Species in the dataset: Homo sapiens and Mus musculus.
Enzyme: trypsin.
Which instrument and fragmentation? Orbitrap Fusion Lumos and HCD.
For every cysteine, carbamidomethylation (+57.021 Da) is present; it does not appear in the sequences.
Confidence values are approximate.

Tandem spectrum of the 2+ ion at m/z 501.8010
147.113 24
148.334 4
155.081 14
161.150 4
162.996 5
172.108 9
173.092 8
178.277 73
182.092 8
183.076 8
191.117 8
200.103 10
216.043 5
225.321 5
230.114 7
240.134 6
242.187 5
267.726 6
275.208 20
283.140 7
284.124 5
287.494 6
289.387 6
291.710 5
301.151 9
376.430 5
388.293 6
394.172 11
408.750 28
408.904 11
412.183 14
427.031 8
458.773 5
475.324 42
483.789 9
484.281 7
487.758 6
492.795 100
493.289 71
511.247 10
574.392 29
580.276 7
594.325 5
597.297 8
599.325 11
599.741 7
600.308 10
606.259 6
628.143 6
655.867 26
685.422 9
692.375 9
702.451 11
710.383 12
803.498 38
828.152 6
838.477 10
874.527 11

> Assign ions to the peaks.
147.113 (y1); 155.081 (int(AT-H2O)); 172.108 (a2); 173.092 (int(AT)); 182.092 (b2-H2O); 183.076 (b2-NH3); 200.103 (b2); 230.114 (int(TQ)); 242.187 (int(IK)); 275.208 (y2); 283.140 (b3-H2O); 284.124 (b3-NH3); 301.151 (b3); 388.293 (y3); 412.183 (b4-NH3); 475.324 (y4); 492.795 (precursor-H2O++); 493.289 (precursor-NH3++); 511.247 (b5-NH3); 574.392 (y5); 597.297 (b6-H2O); 685.422 (y6-NH3); 702.451 (y6); 710.383 (b7-H2O); 803.498 (y7); 838.477 (b8-H2O)

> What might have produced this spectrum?
QATQVSIKK (99%)

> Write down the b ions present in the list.
b2 and b3.